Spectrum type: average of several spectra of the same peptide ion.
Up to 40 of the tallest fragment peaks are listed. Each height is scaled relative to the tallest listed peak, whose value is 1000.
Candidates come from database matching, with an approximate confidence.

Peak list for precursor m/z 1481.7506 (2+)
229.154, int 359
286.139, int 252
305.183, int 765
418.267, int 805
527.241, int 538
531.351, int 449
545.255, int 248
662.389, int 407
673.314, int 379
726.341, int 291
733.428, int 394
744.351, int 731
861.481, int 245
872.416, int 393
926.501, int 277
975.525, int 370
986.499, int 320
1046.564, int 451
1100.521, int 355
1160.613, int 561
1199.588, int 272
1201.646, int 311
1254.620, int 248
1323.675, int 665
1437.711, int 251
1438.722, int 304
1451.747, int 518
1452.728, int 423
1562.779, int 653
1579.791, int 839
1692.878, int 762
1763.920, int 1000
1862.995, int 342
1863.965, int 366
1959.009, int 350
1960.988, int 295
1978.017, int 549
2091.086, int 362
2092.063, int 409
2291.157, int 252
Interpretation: DAVTSAQAQLDVAIQQYNANQAMILGTK
Posterior probability: 99%
Modifications: none; Intensity explained: 83%; Protein: Multidrug export protein EmrA (emrA, P27303); Organism: Escherichia coli; Residues the ladder does not order: D1-V3, T4-A6, G26-K28
Annotation:
286.139	b3
305.183	y3
418.267	y4
527.241	b6-H2O
531.351	y5
545.255	b6
662.389	y6
673.314	b7
726.341	b8-H2O
733.428	y7
744.351	b8
861.481	y8
872.416	b9
975.525	y9
1046.564	y10
1100.521	b11
1160.613	y11
1199.588	b12
1323.675	y12
1451.747	y13
1452.728	y13 iso1
1562.779	y14-NH3
1579.791	y14
1692.878	y15
1763.920	y16
1862.995	y17
1960.988	y18-NH3
1978.017	y18
2091.086	y19
2092.063	y19 iso1

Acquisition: organism=Escherichia coli. Fragmentation mode: HCD.